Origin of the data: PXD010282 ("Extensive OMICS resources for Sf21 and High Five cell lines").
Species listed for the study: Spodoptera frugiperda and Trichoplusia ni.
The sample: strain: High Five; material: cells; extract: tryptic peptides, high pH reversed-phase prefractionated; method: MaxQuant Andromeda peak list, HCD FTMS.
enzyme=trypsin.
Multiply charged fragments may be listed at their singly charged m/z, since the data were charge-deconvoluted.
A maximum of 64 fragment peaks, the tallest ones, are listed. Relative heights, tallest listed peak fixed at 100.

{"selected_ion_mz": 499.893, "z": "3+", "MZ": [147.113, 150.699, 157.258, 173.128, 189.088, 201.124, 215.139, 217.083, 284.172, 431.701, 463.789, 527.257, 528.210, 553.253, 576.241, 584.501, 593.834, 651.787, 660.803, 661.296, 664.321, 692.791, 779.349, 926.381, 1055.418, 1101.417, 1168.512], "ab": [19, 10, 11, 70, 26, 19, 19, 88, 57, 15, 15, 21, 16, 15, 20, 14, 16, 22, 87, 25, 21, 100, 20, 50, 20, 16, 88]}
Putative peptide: ISELEM(ox)DHNEHK - 99%
Mods: oxidation on M6 | Molecular formula: C61H96N18O24S | Protein: Prefoldin subunit 2 (LOC113505915, A0A7E5WVM7) | Taxon: Trichoplusia ni | Order not shown by the fragments: N9-E10
Peak identities: 147.113 y1 +K, 284.172 y2 +H, 527.257 y4 +NE, 664.321 y5 +H, 779.349 y6 +D, 926.381 y7 +M(ox), 1055.418 y8 +E, 528.210 y8^2, 1168.512 y9 +L, 692.791 y11^2 +SE, 201.124 b2 +IS, 576.241 y9-NH3^2, 173.128 a2, 189.088 SE-CO internal, 217.083 SE internal